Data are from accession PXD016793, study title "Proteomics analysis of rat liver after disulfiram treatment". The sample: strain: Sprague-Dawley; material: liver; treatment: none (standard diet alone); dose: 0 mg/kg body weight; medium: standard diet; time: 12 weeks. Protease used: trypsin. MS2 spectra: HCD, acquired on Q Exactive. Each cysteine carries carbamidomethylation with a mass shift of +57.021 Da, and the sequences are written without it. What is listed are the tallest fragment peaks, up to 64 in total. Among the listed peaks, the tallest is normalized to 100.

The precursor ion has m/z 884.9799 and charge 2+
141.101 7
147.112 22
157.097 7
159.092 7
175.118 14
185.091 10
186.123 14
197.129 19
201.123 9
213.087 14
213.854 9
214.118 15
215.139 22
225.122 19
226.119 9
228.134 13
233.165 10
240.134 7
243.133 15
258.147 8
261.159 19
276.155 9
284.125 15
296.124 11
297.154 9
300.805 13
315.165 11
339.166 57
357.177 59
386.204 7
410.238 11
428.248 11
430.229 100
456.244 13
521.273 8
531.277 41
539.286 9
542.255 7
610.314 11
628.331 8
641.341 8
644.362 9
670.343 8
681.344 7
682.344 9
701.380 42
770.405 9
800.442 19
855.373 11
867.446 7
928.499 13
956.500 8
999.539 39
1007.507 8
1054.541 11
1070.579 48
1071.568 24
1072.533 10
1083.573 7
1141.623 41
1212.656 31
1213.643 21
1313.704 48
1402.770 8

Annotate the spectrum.
y1 147.112
y2 276.155
y4 430.229
y5 531.277
y6 644.362
y7 701.380
y8 800.442
y9 928.499
y10 999.539
y11 1070.579
y12 1141.623
y13 1212.656
y14 1313.704
b2 243.133
b3 357.177
b4 456.244
b6 628.331
b8 770.405
y2-H2O 258.147
y3-H2O 315.165
b2-H2O 225.122
b3-H2O 339.166
b5-H2O 539.286
b6-H2O 610.314
b7-NH3 682.344
a2 215.139
a4 428.248
internal VG 157.097
internal NV-CO 186.123
internal VT 201.123
internal NV 214.118
internal LN 228.134
internal PGE 284.125
internal NVTA 386.204

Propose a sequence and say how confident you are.
  ELNVTAAAAQVGLTPGEK [99%]

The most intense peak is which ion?
It is y4 at m/z 430.229: the last 4 residues (PGEK), charge 1+.

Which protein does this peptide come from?
GPRIN family member 3 (Gprin3, A0ABK0LZG4), residues 682 to 699.

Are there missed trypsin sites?
Missed cleavages: none.

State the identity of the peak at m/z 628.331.
It is b6 at m/z 628.331: the first 6 residues (ELNVTA), charge 1+.